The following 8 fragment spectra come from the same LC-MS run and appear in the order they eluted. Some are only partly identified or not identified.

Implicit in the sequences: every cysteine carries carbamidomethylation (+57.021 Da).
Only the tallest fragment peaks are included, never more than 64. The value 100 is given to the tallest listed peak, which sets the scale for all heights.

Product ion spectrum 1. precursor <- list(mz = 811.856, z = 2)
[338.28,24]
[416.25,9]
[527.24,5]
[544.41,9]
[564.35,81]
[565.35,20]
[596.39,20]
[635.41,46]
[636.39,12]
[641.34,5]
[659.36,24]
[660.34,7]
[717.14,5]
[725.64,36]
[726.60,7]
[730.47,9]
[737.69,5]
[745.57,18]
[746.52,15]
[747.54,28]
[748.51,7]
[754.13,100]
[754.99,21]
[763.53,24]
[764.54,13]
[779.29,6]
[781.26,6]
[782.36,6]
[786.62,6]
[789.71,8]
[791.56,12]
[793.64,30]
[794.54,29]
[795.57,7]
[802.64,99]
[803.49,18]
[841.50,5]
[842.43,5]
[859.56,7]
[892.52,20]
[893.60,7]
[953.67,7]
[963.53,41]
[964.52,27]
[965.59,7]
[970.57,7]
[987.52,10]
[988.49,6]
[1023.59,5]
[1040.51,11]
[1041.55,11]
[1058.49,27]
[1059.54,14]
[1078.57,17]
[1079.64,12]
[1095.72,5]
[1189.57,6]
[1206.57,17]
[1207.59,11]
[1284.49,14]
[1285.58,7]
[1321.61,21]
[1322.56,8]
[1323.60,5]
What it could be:
1) N[Deamidated]GKDQDAEQAPEYR isolated at M+1	very likely
From protein: Myelin-oligodendrocyte glycoprotein (Mog, Q61885); Order not fixed by the main ion series: P11-E12, Y13-R14
Identified fragments: 338.28 y2, 564.35 y4, 635.41 y5, 763.53 y6, 892.52 y7, 963.53 y8, 1078.57 y9, 1206.57 y10, 1321.61 y11, 725.64 y12++, 754.13 y13++, 416.25 b4, 544.41 b5, 659.36 b6, 730.47 b7, 859.56 b8, 987.52 b9, 1058.49 b10, 1284.49 b12, 1189.57 y10-NH3, 527.24 b5-NH3, 641.34 b6-H2O, 841.50 b8-H2O, 970.57 b9-NH3, 1040.51 b10-H2O, 1041.55 b10-NH3, 802.64 prec-H2O++, 565.35 y4 iso1, 636.39 y5 iso1, 660.34 b6 iso1, 764.54 y6 iso1, 893.60 y7 iso1, 964.52 y8 iso1, 988.49 b9 iso1, 1059.54 b10 iso1, 1079.64 y9 iso1, 1207.59 y10 iso1, 1285.58 b12 iso1, 1322.56 y11 iso1

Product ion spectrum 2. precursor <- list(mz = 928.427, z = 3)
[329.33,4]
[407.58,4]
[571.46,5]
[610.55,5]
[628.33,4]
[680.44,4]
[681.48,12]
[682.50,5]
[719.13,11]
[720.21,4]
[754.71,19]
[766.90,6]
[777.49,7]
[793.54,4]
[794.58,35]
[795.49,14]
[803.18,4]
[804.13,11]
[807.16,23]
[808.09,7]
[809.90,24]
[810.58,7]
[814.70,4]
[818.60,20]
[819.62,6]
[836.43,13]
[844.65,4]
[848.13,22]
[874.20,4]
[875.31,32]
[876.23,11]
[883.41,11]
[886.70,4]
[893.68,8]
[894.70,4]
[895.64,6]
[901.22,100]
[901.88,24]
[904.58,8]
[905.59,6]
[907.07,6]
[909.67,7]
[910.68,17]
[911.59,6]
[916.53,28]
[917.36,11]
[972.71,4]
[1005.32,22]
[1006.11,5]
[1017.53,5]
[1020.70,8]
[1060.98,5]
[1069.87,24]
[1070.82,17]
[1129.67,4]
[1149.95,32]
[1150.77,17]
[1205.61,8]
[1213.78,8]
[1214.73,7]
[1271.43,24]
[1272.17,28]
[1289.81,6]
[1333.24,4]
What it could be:
1) QLDQCEM[Oxidation]ILQASEYEDLEN[Deamidated]KPGR	long shot
2) QLDQCEM[Oxidation]ILQASEYEDLENKPGR isolated at M+1	long shot
3) QLDQCEM[Oxidation]ILQ[Deamidated]ASEYEDLENKPGR	long shot
From protein: 5'-deoxynucleotidase HDDC2 (Hddc2, Q3SXD3)
Identified fragments, taking the likeliest candidate: 719.13 y12++, 754.71 y13++, 875.31 y15++, 1005.32 y17++, 1069.87 y18++, 1149.95 y19++, 1271.43 y21++, 848.13 y21+++, 628.33 b5-NH3, 809.90 y20+++ or y14-H2O++

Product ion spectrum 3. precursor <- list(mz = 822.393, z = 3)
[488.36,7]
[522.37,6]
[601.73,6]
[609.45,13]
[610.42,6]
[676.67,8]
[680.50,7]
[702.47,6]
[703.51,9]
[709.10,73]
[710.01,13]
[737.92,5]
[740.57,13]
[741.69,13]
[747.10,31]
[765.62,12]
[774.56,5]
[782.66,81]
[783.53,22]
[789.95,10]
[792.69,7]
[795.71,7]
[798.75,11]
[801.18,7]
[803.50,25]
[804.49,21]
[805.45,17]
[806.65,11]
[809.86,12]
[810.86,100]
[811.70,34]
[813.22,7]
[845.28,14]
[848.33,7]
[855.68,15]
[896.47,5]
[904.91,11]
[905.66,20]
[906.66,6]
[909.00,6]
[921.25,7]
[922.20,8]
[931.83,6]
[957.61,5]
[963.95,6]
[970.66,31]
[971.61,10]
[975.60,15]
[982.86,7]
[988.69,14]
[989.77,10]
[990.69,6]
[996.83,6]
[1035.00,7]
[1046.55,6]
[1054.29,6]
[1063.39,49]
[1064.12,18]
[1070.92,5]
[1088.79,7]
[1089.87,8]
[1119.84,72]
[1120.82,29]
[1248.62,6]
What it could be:
1) QVLGQMVIDEELLGDGHSYSPR with a sodium ion in place of a proton (+21.982 Da); the site is not settled	very likely
From protein: Proteasome subunit beta type-4 (Psmb4, P99026)
Identified fragments: 522.37 y4, 609.45 y5, 803.50 y7, 975.60 y9, 741.69 y13++, 855.68 y15++, 904.91 y16++, 970.66 y17++, 1063.39 y19++, 709.10 y19+++, 1119.84 y20++, 747.10 y20+++, 957.61 y9-H2O, 789.95 y14-H2O++, 765.62 b14-H2O++, 610.42 y5 iso1

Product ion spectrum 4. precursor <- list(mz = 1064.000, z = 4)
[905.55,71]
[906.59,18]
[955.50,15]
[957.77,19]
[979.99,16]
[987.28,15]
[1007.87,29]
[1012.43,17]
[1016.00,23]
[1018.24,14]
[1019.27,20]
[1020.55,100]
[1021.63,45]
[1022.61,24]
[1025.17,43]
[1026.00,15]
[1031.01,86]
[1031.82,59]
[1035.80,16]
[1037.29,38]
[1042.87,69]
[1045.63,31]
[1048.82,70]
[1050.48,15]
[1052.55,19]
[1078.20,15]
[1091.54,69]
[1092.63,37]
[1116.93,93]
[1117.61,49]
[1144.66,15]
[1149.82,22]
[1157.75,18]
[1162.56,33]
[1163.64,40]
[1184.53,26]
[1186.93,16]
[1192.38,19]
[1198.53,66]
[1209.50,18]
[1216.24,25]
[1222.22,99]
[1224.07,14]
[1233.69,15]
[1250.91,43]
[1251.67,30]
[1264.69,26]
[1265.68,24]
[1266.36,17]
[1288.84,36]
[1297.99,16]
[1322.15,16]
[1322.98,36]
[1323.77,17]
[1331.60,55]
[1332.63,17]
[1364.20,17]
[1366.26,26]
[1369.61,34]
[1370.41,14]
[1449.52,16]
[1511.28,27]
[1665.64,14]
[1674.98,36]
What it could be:
1) GGELPLRPDFFGPSQEHSAYQTIDSSSDAAADPFASLENK isolated at M+1	very likely
From protein: Type-1 angiotensin II receptor-associated protein (Agtrap, Q9WVK0); Order not fixed by the main ion series: G1-Q21, T22-I23, S25-D28, P33-S36, L37-N39
Identified fragments: 905.55 y8, 1020.55 y9, 1091.54 y10, 1162.56 y11, 1233.69 y12, 1157.75 b21++, 1264.69 b23++, 1322.15 b24++, 1031.01 b29+++, 1116.93 b32+++, 1250.91 b36+++, 1369.61 b39+++, 1144.66 y11-H2O, 906.59 y8 iso1, 1021.63 y9 iso1, 1092.63 y10 iso1

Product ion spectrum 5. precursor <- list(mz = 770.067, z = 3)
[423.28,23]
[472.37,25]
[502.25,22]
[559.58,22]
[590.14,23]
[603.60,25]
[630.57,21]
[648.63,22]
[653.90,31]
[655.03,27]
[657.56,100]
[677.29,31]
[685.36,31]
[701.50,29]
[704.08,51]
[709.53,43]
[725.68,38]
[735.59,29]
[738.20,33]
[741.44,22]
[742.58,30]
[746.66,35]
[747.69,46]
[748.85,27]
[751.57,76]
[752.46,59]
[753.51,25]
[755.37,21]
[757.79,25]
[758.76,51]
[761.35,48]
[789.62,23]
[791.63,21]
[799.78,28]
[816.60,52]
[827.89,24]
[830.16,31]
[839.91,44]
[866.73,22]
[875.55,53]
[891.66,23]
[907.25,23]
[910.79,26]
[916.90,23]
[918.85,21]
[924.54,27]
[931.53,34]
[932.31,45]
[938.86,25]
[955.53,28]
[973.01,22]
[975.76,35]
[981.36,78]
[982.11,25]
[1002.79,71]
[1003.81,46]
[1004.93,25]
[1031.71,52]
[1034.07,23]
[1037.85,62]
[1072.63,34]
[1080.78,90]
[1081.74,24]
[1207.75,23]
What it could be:
1) LQQ[Deamidated]YGSGGVGCVVWDAAIVLSK	toss-up
2) LQ[Deamidated]QYGSGGVGCVVWDAAIVLSK	long shot
3) LQQYGSGGVGCVVWDAAIVLSK isolated at M+1	long shot
From protein: Protein N-lysine methyltransferase METTL21D (Vcpkmt, Q8C436)
Identified fragments, taking the likeliest candidate: 559.58 y5, 630.57 y6, 701.50 y7, 816.60 y8, 1002.79 y9, 709.53 y13++, 758.76 y14++, 1034.07 y20++, 653.90 b13++, 746.66 b14++, 839.91 b16++, 875.55 b17++, 932.31 b18++, 981.36 b19++, 1037.85 b20++, 1072.63 b21-H2O++, 1003.81 y9 iso1

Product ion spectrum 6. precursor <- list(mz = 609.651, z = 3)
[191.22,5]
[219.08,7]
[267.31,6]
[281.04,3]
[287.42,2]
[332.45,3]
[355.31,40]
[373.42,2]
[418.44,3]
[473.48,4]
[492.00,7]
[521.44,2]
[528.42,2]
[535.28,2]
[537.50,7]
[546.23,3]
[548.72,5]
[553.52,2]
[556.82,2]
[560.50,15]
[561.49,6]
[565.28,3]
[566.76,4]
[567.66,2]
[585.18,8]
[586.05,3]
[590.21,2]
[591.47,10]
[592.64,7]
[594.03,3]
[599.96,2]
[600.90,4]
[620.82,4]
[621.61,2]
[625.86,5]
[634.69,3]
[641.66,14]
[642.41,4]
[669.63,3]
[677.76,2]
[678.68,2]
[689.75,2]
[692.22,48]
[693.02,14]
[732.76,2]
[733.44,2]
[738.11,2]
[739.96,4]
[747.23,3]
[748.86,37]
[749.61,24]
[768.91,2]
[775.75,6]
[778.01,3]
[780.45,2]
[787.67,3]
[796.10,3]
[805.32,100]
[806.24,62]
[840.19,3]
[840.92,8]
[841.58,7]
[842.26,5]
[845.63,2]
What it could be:
1) FALITWIGEDVSGLQR + a sodium ion in place of a proton (+21.982 Da) (site open)	very likely
From protein: Coactosin-like protein (Cotl1, Q9CQI6)
Identified fragments: 473.48 y4, 560.50 y5, 492.00 y9++, 641.66 y11++, 692.22 y12++, 748.86 y13++, 805.32 y14++, 840.92 y15++, 332.45 b3, 845.63 b7, 191.22 a2, 561.49 y5 iso1

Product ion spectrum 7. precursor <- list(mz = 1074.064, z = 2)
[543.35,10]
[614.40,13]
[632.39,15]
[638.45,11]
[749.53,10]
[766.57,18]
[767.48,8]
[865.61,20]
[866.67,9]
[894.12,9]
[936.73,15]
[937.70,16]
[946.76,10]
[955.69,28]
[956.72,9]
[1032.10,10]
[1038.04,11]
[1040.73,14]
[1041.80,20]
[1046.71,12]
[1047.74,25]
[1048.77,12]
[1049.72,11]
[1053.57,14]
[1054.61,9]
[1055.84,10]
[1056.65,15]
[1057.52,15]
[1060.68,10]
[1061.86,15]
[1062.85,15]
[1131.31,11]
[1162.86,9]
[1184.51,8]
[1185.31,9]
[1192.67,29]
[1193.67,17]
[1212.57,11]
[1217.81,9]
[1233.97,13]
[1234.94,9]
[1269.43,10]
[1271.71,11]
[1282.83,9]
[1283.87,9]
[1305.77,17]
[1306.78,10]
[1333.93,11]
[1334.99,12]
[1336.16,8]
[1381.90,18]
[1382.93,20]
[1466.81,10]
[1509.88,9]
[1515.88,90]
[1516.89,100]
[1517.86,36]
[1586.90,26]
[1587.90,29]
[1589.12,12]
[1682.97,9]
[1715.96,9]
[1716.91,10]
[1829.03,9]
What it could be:
1) VGGFAEAPLLQQAVQTAFGDK	near certain
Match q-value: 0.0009; From protein: Heat shock 70 kDa protein 12A (Hspa12a, Q8K0U4); Order not fixed by the main ion series: V1-F4, P8-L9, T16-F18, G19-K21
Identified fragments: 638.45 y6, 766.57 y7, 865.61 y8, 936.73 y9, 1192.67 y11, 1305.77 y12, 1515.88 y14, 1586.90 y15, 1715.96 y16, 894.12 y17++, 632.39 b7, 955.69 b10, 1282.83 b13, 1381.90 b14, 1509.88 b15, 1829.03 b18, 543.35 b6-H2O, 614.40 b7-H2O, 937.70 b10-H2O, 749.53 y7-NH3 or y14-H2O++, 767.48 y7 iso1, 866.67 y8 iso1, 956.72 b10 iso1, 1193.67 y11 iso1, 1283.87 b13 iso1, 1306.78 y12 iso1, 1516.89 y14 iso1, 1587.90 y15 iso1, 1716.91 y16 iso1

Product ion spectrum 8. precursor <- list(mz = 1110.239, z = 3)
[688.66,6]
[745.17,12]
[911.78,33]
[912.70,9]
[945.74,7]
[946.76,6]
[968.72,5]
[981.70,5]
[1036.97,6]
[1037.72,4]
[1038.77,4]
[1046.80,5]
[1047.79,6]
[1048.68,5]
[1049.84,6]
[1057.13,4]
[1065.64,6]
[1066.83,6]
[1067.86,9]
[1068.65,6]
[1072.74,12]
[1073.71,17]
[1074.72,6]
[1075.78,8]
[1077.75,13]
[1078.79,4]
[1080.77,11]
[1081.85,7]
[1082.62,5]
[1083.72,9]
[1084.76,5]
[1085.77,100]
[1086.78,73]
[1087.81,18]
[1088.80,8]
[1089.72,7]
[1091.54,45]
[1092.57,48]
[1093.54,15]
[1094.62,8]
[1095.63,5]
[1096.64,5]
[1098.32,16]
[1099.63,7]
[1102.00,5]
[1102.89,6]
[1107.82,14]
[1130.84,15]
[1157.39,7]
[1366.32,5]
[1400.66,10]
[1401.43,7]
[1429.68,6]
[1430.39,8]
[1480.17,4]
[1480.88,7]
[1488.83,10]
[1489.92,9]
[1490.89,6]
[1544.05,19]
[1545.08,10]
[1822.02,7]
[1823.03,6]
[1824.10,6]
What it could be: not identified

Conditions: The sample was taken from Mus musculus. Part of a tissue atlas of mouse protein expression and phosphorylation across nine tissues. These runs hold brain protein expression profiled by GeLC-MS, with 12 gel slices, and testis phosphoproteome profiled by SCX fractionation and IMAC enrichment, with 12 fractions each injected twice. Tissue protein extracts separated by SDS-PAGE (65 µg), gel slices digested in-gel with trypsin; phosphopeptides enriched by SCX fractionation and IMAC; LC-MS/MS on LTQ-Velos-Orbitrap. Sample conditions: run type: fraction series; material: brain; extract: whole proteome, in-gel tryptic digest; fraction: 11. The enzyme used for digestion was trypsin. Fragmentation method: CID. Low-resolution MS/MS; allow 0.5 m/z on fragment masses.